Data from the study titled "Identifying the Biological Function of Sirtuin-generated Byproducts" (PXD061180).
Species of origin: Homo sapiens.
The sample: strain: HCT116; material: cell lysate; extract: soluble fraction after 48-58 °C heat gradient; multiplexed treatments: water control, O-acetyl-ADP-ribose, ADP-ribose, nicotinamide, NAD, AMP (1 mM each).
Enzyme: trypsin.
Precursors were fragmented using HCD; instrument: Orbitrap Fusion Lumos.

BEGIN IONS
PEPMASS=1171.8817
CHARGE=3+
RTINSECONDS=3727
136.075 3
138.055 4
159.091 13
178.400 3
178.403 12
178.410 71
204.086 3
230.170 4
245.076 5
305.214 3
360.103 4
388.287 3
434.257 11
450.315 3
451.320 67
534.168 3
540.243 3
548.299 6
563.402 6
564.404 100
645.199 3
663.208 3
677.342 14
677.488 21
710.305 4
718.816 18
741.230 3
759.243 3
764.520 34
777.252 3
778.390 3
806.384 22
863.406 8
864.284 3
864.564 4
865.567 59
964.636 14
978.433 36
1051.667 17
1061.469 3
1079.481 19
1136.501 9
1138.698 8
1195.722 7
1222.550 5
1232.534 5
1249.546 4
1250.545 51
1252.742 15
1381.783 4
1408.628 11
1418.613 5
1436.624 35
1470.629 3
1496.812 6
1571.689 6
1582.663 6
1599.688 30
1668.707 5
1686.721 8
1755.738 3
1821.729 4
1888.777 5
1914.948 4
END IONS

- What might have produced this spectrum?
  (+304.21)-ENEEGDTGNWYSSDEDEGGSSVTSILK(+304.21) - firm

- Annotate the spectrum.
  y2 564.404; y1 451.320; y5 865.567; b9 1250.545; b6 978.433; b10 1436.624; y4 764.520; b11 1599.688; b4 806.384; y3 677.488; b7 1079.481; y7 1051.667; y10 1252.742; y6 964.636; b3 677.342; immonium W 159.091; a10 1408.628; b1 434.257; b8 1136.501; b5 863.406; b12 1686.721; y8 1138.698; y9 1195.722; b11-NH3 1582.663; a11 1571.689; b2 548.299; y12 1496.812; internal DE 245.076; b10-H2O 1418.613; b12-H2O 1668.707; b14 1888.777; b9-H2O 1232.534; a9 1222.550; y11 1381.783; y16 1914.948; internal DED 360.103; a4 778.390; b13-H2O 1755.738; b7-H2O 1061.469; immonium Y 136.075; cleaved tag 305.214

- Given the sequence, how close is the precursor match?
  The theoretical value, m/z 1171.8806, yields a relative error of +0.9 ppm.

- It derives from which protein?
  Zinc finger CCCH domain-containing protein 4 (ZC3H4, Q9UPT8), residues 796 to 822.